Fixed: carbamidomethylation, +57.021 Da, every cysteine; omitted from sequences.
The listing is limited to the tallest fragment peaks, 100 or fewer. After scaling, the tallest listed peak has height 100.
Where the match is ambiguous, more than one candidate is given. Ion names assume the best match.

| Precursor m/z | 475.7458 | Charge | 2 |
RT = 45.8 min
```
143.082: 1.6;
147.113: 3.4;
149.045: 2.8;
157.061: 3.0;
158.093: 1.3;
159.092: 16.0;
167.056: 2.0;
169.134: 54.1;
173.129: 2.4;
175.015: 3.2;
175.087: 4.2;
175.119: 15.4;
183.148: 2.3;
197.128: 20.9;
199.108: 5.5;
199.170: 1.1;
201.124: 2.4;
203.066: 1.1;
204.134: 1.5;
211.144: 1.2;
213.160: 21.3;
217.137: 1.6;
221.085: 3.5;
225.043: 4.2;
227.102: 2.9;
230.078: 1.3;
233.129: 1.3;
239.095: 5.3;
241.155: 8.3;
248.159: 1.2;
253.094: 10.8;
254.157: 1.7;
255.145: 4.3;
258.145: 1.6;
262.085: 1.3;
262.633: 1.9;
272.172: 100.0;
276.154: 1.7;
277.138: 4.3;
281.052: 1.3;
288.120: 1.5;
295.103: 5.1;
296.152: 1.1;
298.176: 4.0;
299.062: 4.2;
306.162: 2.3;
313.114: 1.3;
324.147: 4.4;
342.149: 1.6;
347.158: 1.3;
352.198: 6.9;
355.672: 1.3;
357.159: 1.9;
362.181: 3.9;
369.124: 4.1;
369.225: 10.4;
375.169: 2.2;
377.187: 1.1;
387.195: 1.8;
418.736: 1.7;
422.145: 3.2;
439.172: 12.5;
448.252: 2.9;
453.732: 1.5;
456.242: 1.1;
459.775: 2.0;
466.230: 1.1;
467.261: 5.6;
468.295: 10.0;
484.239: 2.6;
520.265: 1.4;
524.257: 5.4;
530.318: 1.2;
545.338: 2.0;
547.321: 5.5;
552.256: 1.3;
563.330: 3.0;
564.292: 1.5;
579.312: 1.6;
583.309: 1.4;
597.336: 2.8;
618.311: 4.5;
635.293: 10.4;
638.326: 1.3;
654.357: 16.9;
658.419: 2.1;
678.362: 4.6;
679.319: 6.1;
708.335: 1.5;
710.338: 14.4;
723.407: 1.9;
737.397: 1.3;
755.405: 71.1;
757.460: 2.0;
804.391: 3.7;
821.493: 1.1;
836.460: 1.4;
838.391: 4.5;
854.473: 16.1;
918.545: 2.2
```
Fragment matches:
175.119,y1
272.172,y2
387.195,y3
524.257,y4
262.633,y4(2+)
710.338,y5
355.672,y5(2+)
241.155,b2
564.292,b4
679.319,b5
158.093,y1-NH3
255.145,y2-NH3
347.158,y5-NH3(2+)
213.160,a2
439.172,internal WHD
552.256,internal LWHD
159.092,immonium W
Interpretation: [Delta:H(2)C(2)]-TLWHDPR
Confidence: 0.85
Not ruled out: none close
Mods: an acetaldehyde adduct on the N-terminus
Calculated monoisotopic mass: 949.4770 Da
Share of listed intensity explained: 34%
Bond coverage: 5 of 6
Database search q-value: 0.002
Protein match: Thrombospondin-1 (Thbs1, P35441)
Location: 1092-1098
Protein's organism: Mus musculus
Observed mass: 949.477 Da

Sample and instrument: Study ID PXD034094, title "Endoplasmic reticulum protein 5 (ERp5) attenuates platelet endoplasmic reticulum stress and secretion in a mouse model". This sample is of Mus musculus origin. Sample details: genotype: wild type; material: platelet releasate; treatment: thrombin 0.5 U/ml; time: 5 min; sex: male. Protease used: trypsin. Precursors were fragmented using HCD; instrument: Q Exactive HF.